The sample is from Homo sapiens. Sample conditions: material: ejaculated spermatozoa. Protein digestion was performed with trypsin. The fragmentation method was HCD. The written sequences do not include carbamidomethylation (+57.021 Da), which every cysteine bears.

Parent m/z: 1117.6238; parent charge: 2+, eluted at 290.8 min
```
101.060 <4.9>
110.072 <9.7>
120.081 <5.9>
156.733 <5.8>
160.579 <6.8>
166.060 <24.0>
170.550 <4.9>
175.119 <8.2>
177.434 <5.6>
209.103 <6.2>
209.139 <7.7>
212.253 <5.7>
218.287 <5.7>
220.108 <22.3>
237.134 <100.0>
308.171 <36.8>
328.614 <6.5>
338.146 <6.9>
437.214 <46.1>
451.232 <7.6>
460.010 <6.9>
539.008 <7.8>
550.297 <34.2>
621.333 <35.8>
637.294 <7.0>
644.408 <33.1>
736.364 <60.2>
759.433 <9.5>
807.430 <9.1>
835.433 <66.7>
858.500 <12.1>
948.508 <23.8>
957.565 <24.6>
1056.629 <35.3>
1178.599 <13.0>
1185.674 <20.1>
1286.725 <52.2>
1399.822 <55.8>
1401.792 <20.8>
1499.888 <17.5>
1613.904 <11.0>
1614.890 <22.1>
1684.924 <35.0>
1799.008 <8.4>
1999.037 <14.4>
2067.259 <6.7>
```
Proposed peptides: {"VHAELADVLTEVVVDSVLAVR": "high"}
Mods: none | Chemical formula: C99H168N26O32 | Intensity explained: 78% | Bond coverage: 15 of 20 | Protein match: T-complex protein 1 subunit zeta-2 (CCT6B, Q92526) | Species: Homo sapiens | Measured neutral mass: 2233.233 Da | Residues the ladder does not order: V1-H2, S16-V20
Labelled peaks: b2 237.134, b8 835.433, b7 736.364, y13 1399.822, y12 1286.725, b4 437.214, b3 308.171, b6 621.333, y10 1056.629, y16 1684.924, b5 550.297, y6 644.408, y9 957.565, b9 948.508, y11 1185.674, b11 1178.599, y8 858.500, y15 1613.904, imm. H 110.072, y7 759.433, a8 807.430, y1 175.119, a2 209.139, internal HAE 338.146, internal HA 209.103